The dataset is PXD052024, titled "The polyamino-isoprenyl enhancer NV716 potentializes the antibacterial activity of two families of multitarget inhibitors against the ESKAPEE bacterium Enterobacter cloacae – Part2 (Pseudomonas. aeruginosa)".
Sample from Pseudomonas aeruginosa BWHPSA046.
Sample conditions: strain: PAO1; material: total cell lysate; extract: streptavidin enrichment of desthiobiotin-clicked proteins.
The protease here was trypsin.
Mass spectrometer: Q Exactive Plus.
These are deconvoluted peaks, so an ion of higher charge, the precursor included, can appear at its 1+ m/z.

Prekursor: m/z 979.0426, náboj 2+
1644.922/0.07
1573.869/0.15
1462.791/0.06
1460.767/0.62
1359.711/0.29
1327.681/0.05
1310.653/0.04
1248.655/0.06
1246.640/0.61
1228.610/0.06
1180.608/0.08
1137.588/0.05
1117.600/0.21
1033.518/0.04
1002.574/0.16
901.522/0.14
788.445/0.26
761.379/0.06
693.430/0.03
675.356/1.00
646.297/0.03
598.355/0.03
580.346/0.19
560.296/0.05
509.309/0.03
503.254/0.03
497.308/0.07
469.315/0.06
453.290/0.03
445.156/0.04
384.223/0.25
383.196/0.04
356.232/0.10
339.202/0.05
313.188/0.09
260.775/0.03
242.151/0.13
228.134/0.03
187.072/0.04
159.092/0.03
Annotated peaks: 675.356 y6, 788.445 y7, 901.522 y8, 1002.574 y9, 1117.600 y10, 1246.640 y11, 1359.711 y12, 1460.767 y13, 1573.869 y14, 1644.922 y15, 242.151 b3, 313.188 b4, 384.223 b5, 497.308 b6, 598.355 b7, 1228.610 y11-H2O, 580.346 b7-H2O, 693.430 b8-H2O, 469.315 a6
Top hit: AGIAALTIEDTLLPAQFGR - 99%
Modified residues: none | Elemental formula: C88H145N23O27 | Calculated monoisotopic mass: 1956.0680 Da | Intensity explained: 82% | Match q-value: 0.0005 | Taxon: Pseudomonas aeruginosa